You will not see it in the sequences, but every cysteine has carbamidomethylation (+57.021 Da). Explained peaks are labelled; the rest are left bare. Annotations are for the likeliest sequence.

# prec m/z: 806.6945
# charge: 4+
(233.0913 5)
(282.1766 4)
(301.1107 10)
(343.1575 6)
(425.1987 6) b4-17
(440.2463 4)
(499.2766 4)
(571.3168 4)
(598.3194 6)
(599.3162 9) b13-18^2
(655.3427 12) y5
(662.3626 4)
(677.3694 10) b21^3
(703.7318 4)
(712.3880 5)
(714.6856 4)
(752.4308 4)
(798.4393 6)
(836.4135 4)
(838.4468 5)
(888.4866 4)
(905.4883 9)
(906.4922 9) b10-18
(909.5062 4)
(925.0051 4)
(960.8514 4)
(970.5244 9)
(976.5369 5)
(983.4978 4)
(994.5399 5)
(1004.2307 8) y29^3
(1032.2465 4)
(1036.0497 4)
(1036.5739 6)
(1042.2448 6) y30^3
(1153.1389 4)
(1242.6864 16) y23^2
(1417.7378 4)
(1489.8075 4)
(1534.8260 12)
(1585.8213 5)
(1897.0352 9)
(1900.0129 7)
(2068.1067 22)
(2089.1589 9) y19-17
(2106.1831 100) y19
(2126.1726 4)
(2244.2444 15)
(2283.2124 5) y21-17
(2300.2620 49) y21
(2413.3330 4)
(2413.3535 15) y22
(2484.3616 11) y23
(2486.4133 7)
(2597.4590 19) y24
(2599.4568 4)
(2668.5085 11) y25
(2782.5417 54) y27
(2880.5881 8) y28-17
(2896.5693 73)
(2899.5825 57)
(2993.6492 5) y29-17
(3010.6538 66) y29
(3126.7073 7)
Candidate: VNIDGGAIALGHPLGASGCRILVTLLHTLER
Confidence: 0.90
Alternatives: none
Calculated monoisotopic mass: 3222.7659 Da
Precursor mass error: -5.3 ppm
Intensity explained: 53%
Source protein: Acetyl-CoA acetyltransferase, cytosolic (Acat2, Q8CAY6)
Observed mass: 3222.749 Da
Residues whose order the peaks leave open: I3-D4, G11-H12, P13-I21, L22-L26, H27-R31

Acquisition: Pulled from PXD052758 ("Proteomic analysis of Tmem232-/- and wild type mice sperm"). The specimen is from Mus musculus. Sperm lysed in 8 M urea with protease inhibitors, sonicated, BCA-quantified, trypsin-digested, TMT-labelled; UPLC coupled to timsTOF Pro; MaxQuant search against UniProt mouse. The sample: material: sperm from caudal epididymis; time: 8 weeks old; multiplexed genotypes: Tmem232 knockout and wild type. Proteolytic enzyme: trypsin. Instrument for these spectra: timsTOF Pro. Charge deconvolution was applied to those fragments whose charge was readable.